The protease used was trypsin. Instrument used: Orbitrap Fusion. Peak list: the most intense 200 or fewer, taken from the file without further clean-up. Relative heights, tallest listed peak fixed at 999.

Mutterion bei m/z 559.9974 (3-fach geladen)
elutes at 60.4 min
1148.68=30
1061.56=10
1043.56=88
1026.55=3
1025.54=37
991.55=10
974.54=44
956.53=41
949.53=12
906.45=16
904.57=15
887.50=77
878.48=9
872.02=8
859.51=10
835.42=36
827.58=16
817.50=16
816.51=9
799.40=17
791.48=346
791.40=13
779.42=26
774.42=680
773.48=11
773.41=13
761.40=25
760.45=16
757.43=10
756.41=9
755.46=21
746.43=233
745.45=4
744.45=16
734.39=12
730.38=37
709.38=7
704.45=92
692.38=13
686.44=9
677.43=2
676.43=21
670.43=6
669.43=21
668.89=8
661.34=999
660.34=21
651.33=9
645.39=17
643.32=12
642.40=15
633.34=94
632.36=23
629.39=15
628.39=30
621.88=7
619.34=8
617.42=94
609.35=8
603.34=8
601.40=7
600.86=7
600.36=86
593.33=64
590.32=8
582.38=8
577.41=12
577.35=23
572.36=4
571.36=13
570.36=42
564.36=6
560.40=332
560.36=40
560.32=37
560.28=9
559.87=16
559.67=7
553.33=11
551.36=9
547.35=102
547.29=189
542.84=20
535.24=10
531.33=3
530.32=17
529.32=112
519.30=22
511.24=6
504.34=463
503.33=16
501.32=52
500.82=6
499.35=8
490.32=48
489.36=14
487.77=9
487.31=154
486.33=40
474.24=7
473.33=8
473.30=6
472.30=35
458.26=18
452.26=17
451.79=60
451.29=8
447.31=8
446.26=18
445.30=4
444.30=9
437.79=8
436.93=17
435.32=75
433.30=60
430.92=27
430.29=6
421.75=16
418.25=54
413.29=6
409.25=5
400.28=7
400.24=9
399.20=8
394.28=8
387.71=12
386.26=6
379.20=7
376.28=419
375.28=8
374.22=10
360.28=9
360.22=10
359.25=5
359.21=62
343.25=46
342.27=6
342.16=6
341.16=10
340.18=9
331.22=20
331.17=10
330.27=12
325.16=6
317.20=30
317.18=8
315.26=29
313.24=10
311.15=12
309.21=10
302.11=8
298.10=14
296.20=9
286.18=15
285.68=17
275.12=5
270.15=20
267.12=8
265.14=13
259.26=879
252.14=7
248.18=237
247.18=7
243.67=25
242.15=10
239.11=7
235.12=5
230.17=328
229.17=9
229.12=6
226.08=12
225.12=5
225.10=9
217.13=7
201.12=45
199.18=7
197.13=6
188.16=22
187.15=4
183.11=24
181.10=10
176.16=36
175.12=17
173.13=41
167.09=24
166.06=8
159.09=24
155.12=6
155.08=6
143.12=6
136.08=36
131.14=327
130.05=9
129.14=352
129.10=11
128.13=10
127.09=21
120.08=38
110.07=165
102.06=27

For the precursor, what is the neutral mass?
1676.970 Da = 3 × (m/z − 1.00728).

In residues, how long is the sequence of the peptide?
Number of residues: 11.

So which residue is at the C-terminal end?
Lysine, K.

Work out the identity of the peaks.
376.28 -> y1 +K(+229.16) | 504.34 -> y2 +Q | 617.42 -> y3 +I | 309.21 -> y3²⁺ | 704.45 -> y4 +S | 791.48 -> y5 +S | 904.57 -> y6 +I | 317.20 -> b1 +(+229.16)-S | 418.25 -> b2 +T | 547.29 -> b3 +E | 661.34 -> b4 +N | 774.42 -> b5 +L | 887.50 -> b6 +I | 974.54 -> b7 +S | 1061.56 -> b8 +S | 359.25 -> y1-NH3 | 486.33 -> y2-H2O | 487.31 -> y2-NH3 | 686.44 -> y4-H2O | 400.24 -> b2-H2O | 643.32 -> b4-H2O | 756.41 -> b5-H2O | 956.53 -> b7-H2O | 1043.56 -> b8-H2O | 519.30 -> a3 | 633.34 -> a4 | 746.43 -> a5 | 859.51 -> a6 | 173.13 -> int. IS-CO | 183.11 -> int. IS-H2O | 201.12 -> int. IS | 242.15 -> int. IQ | 102.06 -> imm(E) | 230.17 -> intact tag | 128.13 -> reporter ion | 129.14 -> reporter ion | 131.14 -> reporter ion

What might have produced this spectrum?
(+229.16)-STENLISSIQK(+229.16)
Probability: 0.99

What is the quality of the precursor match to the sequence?
The m/z calculates to 559.9978, so the error is -0.6 ppm.

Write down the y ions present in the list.
y1, y2, y3, y4, y5 and y6.

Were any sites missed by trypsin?
No missed sites.

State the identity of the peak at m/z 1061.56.
m/z: 1061.56 | Ion: b8 | Description: the first 8 residues (STENLISS), charge 1+